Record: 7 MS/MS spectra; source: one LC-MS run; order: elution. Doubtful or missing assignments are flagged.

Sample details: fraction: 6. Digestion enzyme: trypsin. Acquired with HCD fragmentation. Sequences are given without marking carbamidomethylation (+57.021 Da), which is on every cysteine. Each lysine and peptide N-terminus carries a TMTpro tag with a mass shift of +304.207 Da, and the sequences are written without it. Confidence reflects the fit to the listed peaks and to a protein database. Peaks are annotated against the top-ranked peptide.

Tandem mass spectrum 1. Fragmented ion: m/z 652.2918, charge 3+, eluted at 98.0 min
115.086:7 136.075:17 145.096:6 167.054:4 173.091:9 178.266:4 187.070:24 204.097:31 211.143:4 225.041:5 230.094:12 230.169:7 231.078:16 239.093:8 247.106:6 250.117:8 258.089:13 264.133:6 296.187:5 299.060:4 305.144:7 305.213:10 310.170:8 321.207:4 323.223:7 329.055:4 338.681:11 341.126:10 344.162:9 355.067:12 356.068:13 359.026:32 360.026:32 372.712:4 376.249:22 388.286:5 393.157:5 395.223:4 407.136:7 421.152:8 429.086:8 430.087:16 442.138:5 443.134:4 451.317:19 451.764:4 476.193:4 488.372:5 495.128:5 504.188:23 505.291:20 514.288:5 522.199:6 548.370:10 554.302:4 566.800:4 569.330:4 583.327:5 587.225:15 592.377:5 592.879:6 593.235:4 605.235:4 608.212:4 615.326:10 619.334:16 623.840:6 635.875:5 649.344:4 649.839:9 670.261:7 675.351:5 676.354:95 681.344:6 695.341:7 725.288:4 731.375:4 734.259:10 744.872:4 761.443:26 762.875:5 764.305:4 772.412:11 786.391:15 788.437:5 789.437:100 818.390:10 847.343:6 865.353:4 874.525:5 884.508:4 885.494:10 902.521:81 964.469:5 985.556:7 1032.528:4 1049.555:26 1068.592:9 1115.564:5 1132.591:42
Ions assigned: 136.075 immonium Y, 145.096 TA-CO internal, 173.091 TA internal, 187.070 y2-NH3, 204.097 y2, 230.094 PC-CO internal, 258.089 PC internal, 305.144 y3, 305.213 intact tag, 329.055 M(ox)T(ph) internal, 376.249 b1, 421.152 PCY internal, 442.138 LM(ox)T(ph) internal, 505.291 b2, 522.199 PCYT internal, 593.235 PCYTA internal, 619.334 b3, 676.354 b4, 725.288 y6, 761.443 a5, 772.412 b5-NH3, 789.437 b5, 874.525 a6, 884.508 b6-H2O, 885.494 b6-NH3, 902.521 b6, 985.556 b7-CH4SO, 1032.528 b7-NH3, 1049.555 b7, 1132.591 b8-H3PO4
Peptide call: AENGLLM(ox)T(ph)PCYTAN
Confidence: 99%
Mods: oxidation on M7 and phosphorylation on T8; Theoretical neutral mass: 1953.8538 Da; Matched intensity: 54%; Cleavages seen: 10 of 13; Precursor neutral mass: 1953.854 Da; Peptide ends: one end was not made by the enzyme; Order taken from the database: P9-Y11, A13-N14

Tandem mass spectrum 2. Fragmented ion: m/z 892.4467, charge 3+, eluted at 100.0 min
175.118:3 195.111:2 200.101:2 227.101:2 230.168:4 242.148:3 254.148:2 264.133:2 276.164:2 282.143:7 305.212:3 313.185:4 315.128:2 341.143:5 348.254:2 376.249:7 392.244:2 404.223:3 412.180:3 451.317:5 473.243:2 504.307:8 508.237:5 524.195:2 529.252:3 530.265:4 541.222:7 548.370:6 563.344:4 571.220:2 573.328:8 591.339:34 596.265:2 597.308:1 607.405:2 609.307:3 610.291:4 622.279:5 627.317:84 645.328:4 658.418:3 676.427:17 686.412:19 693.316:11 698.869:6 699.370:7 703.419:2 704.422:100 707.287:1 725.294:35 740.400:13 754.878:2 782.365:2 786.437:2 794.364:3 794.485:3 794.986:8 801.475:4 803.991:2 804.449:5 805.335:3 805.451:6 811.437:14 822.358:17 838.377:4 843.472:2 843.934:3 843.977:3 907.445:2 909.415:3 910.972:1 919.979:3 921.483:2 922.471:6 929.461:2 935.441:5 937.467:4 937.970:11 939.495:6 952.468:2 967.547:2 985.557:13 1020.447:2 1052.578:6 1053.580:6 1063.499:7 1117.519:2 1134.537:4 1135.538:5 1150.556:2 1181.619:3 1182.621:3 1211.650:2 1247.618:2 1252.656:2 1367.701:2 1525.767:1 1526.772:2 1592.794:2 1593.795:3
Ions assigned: 175.118 y1, 195.111 PP internal, 200.101 QA internal, 227.101 PE internal, 242.148 LQ internal, 264.133 PPS-H2O internal, 276.164 y2, 282.143 PPS internal, 305.212 intact tag, 313.185 LQA internal, 315.128 ENA internal, 341.143 PEN internal, 348.254 a1, 376.249 b1, 404.223 y3, 412.180 PENA internal, 473.243 y4-H3PO4, 504.307 b2, 508.237 PPSPE internal, 530.265 y5-H3PO4, 541.222 PENAE internal, 563.344 a3, 571.220 y4, 573.328 b3-H2O, 591.339 b3, 596.265 PSPENA internal, 622.279 PPSPEN internal, 627.317 y6-H3PO4, 676.427 a4, 686.412 b4-H2O, 704.422 b4, 707.287 y6-H2O, 725.294 y6, 740.400 y7-H3PO4, 801.475 b5, 811.437 y8-H3PO4, 838.377 y7, 909.415 y8, 937.467 y18-H3PO4++, 939.495 y9-H3PO4, 967.547 b7-H2O, 985.557 b7, 1020.447 y9-NH3, 1052.578 y10-H3PO4, 1053.580 y10-H3PO4 M+1, 1150.556 y10, 1181.619 y11-H3PO4, 1182.621 y11-H3PO4 M+1, 1211.650 b9, 1252.656 y12-H3PO4, 1525.767 b12, 1526.772 b12 M+1, 1592.794 y15-H3PO4, 1593.795 y15-H3PO4 M+1
Peptide call: AQSLPPSPENAELQAIPGS(ph)QTR
Confidence: 98%
Mods: phosphorylation on S19; Theoretical neutral mass: 2674.3288 Da; Matched intensity: 73%; Cleavages seen: 15 of 21; Precursor neutral mass: 2674.318 Da; Order taken from the database: P6-S7, P8-E9, N10-E12, L13-Q14, P17-G18

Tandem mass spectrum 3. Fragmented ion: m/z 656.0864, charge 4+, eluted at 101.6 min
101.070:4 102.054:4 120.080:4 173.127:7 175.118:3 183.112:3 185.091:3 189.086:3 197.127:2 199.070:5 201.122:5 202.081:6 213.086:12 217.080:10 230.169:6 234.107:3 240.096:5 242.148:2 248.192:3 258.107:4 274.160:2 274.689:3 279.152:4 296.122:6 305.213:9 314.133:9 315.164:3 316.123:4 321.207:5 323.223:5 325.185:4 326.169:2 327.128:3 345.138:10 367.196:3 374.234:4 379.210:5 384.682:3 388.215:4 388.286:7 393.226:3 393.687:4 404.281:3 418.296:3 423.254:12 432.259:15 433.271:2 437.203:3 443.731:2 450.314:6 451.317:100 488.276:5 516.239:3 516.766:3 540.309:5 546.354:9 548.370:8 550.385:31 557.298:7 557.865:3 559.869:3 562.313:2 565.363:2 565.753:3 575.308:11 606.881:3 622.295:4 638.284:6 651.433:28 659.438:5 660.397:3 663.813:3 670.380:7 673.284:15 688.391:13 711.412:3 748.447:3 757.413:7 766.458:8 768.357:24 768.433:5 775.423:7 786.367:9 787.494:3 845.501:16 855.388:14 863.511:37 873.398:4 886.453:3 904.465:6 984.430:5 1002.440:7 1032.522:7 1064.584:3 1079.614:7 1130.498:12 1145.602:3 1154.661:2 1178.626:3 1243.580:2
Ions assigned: 101.070 immonium Q, 102.054 immonium E, 173.127 SL-CO internal, 183.112 SL-H2O internal, 185.091 PD-CO internal, 189.086 SE-CO internal, 199.070 SE-H2O internal, 201.122 SL internal, 202.081 NS internal, 213.086 PD internal, 217.080 SE internal, 240.096 EQ-H2O internal, 242.148 QL internal, 258.107 EQ internal, 296.122 PDT-H2O internal, 305.213 intact tag, 314.133 PDT internal, 315.164 NSL internal, 316.123 NSN internal, 327.128 NPD internal, 345.138 SEQ internal, 423.254 y5-H2O++, 432.259 y5++, 451.317 y1, 488.276 b2-H3PO4, 550.385 y2, 575.308 b3-H3PO4, 651.433 y3, 673.284 b3, 688.391 b4-H3PO4, 748.447 y4-H2O, 766.458 y4, 768.357 b4-H2O, 775.423 b5-H3PO4, 786.367 b4, 845.501 y5-H2O, 855.388 b5-H2O, 863.511 y5, 873.398 b5, 904.465 b6-H3PO4, 984.430 b6-H2O, 1002.440 b6, 1032.522 b7-H3PO4, 1064.584 y7, 1130.498 b7, 1145.602 b8-H3PO4, 1178.626 y8, 1243.580 b8
Peptide call: S(ph)NSLSEQLTVNSNPDTVK
Confidence: 95%
Mods: phosphorylation on S1; Theoretical neutral mass: 2620.3242 Da; Matched intensity: 72%; Cleavages seen: 13 of 17; Precursor neutral mass: 2620.316 Da; Order taken from the database: S1-S3, T9-V10, S12-N13

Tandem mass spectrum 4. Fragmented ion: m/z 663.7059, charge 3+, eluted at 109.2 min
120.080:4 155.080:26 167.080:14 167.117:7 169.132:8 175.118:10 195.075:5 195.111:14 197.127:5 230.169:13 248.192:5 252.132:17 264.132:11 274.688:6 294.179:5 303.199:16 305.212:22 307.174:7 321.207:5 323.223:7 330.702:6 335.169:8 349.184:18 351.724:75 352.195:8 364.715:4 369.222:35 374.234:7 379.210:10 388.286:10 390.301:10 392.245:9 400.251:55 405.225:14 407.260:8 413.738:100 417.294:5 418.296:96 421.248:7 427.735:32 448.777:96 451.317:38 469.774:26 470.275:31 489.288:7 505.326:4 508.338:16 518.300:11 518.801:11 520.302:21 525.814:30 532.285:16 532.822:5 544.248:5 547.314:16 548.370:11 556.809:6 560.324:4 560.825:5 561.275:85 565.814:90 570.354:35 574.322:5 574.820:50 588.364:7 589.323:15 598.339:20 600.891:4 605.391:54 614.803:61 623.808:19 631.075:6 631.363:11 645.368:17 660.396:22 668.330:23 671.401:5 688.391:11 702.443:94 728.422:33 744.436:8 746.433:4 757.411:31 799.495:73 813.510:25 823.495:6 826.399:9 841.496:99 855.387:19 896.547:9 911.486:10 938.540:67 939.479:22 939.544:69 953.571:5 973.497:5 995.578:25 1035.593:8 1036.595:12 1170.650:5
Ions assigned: 252.132 PGP internal, 303.199 y3++, 305.212 intact tag, 349.184 PGPP internal, 351.724 y4++, 390.301 a1, 400.251 y5++, 418.296 b1, 448.777 y6++, 451.317 y1, 508.338 y2, 525.814 y8++, 588.364 y3-NH3, 605.391 y3, 671.401 b4-H3PO4, 702.443 y4, 728.422 b5-H3PO4, 799.495 y5, 826.399 b5, 896.547 y6, 911.486 a6, 939.479 b6, 953.571 y7, 995.578 b8-H3PO4
Peptide call: LPSS(ph)GLPGPPPPGK
Confidence: 50%
Next best: LPS(ph)SGLPGPPPPGK (prob. 45%)
Positional isomers that this scan does not fully resolve.
Precursor neutral mass: 1988.096 Da

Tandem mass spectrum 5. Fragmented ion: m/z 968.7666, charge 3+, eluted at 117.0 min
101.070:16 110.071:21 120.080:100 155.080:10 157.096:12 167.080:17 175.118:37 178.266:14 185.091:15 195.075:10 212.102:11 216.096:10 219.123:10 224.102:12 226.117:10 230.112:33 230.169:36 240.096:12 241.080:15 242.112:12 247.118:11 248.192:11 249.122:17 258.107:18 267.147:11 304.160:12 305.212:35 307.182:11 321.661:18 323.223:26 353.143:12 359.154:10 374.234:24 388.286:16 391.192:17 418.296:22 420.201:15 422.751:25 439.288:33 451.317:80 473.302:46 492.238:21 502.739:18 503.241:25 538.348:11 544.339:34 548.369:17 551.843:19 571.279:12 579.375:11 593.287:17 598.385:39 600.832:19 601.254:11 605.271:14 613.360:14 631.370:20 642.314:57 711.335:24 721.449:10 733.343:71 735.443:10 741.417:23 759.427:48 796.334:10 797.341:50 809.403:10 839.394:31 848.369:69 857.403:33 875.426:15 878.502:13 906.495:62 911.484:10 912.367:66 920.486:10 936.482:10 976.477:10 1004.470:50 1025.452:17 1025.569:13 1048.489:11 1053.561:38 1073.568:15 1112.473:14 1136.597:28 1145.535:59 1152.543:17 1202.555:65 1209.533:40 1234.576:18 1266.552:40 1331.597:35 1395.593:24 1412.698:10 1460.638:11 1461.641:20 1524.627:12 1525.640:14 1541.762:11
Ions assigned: 101.070 immonium Q, 120.080 immonium F, 175.118 y1, 224.102 GPS-H2O internal, 242.112 GPS internal, 304.160 y2, 305.212 intact tag, 359.154 TQE internal, 391.192 y3, 473.302 b2-H3PO4, 492.238 y4, 544.339 b3-H3PO4, 571.279 b2, 593.287 y5, 605.271 y11++, 631.370 b4-H3PO4, 642.314 b3, 711.335 b4-H2O, 733.343 y7-CH4SO, 759.427 b5-H3PO4, 797.341 y7, 839.394 b5-H2O, 848.369 y8-CH4SO, 857.403 b5, 906.495 b6-H3PO4, 912.367 y8, 976.477 a6, 1004.470 b6, 1025.452 y9, 1048.489 y10-CH4SO, 1053.561 b7-H3PO4, 1112.473 y10, 1145.535 y11-CH4SO, 1202.555 y12-CH4SO, 1209.533 y11, 1234.576 b8-H2O, 1266.552 y12, 1331.597 y13-CH4SO, 1395.593 y13, 1460.638 y14-CH4SO, 1524.627 y14, 1525.640 y14 M+1
Peptide call: S(ph)VASQFFTQEEGPSIDGM(ox)TTSER
Confidence: 99%
Mods: phosphorylation on S1 and oxidation on M18; Theoretical neutral mass: 2903.2857 Da; Matched intensity: 58%; Cleavages seen: 17 of 22; Precursor neutral mass: 2903.278 Da; Order taken from the database: S1-V2, S4-Q5, F7-Q9, G17-M18

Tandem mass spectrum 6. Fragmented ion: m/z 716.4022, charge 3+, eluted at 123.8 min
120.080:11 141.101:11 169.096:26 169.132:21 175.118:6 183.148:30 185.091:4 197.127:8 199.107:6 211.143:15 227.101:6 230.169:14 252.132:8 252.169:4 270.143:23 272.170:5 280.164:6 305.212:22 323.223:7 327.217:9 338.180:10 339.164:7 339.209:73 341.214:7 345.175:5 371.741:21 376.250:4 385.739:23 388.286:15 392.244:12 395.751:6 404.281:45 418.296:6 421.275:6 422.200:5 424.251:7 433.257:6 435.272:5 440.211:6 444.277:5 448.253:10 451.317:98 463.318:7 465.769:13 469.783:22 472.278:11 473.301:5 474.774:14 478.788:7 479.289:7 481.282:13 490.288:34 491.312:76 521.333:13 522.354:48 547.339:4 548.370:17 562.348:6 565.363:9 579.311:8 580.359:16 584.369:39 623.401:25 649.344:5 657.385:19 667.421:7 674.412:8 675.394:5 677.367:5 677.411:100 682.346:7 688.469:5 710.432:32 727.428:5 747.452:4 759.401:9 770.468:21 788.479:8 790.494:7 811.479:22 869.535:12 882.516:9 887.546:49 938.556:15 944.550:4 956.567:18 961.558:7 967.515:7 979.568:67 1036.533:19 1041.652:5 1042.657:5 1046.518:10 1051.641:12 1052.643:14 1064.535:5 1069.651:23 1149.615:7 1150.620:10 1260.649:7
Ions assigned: 305.212 intact tag, 339.209 y3++, 395.751 y4++, 404.281 b1, 435.272 y5-H2O++, 444.277 y5++, 451.317 y1, 562.348 y2-H2O, 579.311 PPSTPV internal, 580.359 y2, 584.369 b3-H3PO4, 677.411 y3, 682.346 b3, 790.494 y4, 869.535 y5-H2O, 887.546 y5, 1036.533 a7, 1046.518 b7-H2O, 1064.535 b7, 1260.649 b9
Peptide call: VPT(ph)PPSTPVPLPEK
Confidence: 98%
Mods: phosphorylation on T3; Theoretical neutral mass: 2146.1936 Da; Matched intensity: 34%; Cleavages seen: 8 of 13; Precursor neutral mass: 2146.185 Da; Order taken from the database: P2-T3, P4-T7, P8-V9
Probable co-eluting peptide: SVPS(ph)LVSIPATSTAK, 3+, precursor 716.07. Ions: 491.312 b2, 522.354 y2, 623.401 y3, 710.432 y4, 811.479 y5, 882.516 y6, 967.515 b6, 979.568 y7

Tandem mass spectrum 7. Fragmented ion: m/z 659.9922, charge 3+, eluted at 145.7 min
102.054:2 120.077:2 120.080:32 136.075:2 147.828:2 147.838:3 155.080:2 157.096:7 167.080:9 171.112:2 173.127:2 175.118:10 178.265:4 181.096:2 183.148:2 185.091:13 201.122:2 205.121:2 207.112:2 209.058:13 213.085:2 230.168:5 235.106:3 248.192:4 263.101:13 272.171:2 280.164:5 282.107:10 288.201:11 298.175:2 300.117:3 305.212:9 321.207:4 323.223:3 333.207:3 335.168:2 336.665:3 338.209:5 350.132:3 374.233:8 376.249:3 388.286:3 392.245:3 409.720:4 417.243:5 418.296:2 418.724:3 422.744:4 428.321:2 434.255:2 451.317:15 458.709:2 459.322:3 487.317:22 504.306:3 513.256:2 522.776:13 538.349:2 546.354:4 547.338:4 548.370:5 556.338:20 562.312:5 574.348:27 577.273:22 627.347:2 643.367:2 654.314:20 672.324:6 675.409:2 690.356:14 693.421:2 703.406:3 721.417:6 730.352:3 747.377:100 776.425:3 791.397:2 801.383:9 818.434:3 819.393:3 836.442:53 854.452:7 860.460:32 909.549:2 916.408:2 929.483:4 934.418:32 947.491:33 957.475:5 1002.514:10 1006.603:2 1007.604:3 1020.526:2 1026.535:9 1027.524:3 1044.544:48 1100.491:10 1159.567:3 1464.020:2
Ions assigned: 102.054 immonium E, 120.080 immonium F, 157.096 PS-CO internal, 167.080 PS-H2O internal, 171.112 LG internal, 173.127 LS-CO internal, 175.118 y1, 185.091 PS internal, 201.122 LS internal, 207.112 SF-CO internal, 213.085 DP internal, 235.106 SF internal, 263.101 FD internal, 280.164 PSL-H2O internal, 282.107 DPS-H2O internal, 288.201 y2, 298.175 PSL internal, 300.117 DPS internal, 305.212 intact tag, 350.132 SFD internal, 417.243 y3, 487.317 b2-H3PO4, 522.776 y9++, 574.348 b3-H3PO4, 577.273 y4, 654.314 precursor-NH3+++, 672.324 b3, 690.356 y5, 721.417 b4-H3PO4, 730.352 y6-NH3, 747.377 y6, 791.397 a4, 801.383 b4-H2O, 819.393 b4, 836.442 b5-H3PO4, 860.460 y7, 916.408 b5-H2O, 929.483 y8-H2O, 934.418 b5, 947.491 y8, 1020.526 b7-H3PO4, 1026.535 y9-H2O, 1027.524 y9-NH3, 1044.544 y9, 1100.491 b7-H2O, 1159.567 y10
Peptide call: S(ph)LSFDPSLGLCELR
Confidence: 95%
Mods: phosphorylation on S1; Theoretical neutral mass: 1976.9603 Da; Matched intensity: 75%; Cleavages seen: 11 of 13; Precursor neutral mass: 1976.955 Da; Order taken from the database: S1-S3